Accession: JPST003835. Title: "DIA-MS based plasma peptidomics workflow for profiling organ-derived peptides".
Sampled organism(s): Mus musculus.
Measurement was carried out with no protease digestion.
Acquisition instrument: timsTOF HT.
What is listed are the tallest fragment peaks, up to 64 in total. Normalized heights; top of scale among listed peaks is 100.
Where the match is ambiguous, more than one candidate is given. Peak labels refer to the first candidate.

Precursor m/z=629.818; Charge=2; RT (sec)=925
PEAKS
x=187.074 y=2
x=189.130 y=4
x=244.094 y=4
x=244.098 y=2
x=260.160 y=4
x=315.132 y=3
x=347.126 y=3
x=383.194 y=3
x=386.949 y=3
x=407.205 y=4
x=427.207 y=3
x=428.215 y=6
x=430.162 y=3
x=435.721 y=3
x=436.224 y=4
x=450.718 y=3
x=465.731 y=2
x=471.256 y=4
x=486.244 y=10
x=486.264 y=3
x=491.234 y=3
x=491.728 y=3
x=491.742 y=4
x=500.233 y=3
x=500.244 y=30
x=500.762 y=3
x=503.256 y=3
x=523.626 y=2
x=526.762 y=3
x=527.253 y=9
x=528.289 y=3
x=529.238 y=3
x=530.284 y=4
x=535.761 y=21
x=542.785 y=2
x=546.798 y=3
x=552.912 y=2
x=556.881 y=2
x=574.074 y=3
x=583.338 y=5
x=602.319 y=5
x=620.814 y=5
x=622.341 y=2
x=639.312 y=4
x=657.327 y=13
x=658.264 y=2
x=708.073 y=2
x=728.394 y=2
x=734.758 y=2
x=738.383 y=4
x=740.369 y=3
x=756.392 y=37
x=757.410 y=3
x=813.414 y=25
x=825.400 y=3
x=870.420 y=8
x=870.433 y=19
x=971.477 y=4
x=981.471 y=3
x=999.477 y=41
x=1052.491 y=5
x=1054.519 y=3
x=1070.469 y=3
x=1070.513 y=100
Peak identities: y3 +ALG (260.160); y7 (602.319); b6 (657.327); b7 +V (756.392); b8 +G (813.414); b8^2+ (407.205); b9 +G (870.433); b9^2+ (435.721); b10 +E (999.477); b10^2+ (500.244); b11 +A (1070.513); b11^2+ (535.761); y5-H2O (428.215); b6-H2O (639.312); b7-H2O (738.383); b9-NH3^2+ (427.207); b10-H2O (981.471); b10-H2O^2+ (491.234); b10-NH3^2+ (491.728); b11-H2O (1052.491); b11-H2O^2+ (526.762); b11-NH3^2+ (527.253); a7 (728.394); a10 (971.477); parent-H2O^2+ (620.814); int. AD (187.074); int. GGE (244.094); int. GGEA (315.132); int. NADE (430.162)
Peptide: KVNADEVGGEALG
Posterior probability: 99%
Alternative assignments: none found
PTMs: none
Monoisotopic mass: 1257.6201 Da
Matched intensity: 76%
Cleavages seen: 6 of 12
Observed mass: 1257.621 Da
Residues whose order the peaks leave open: K1-E6, L12-G13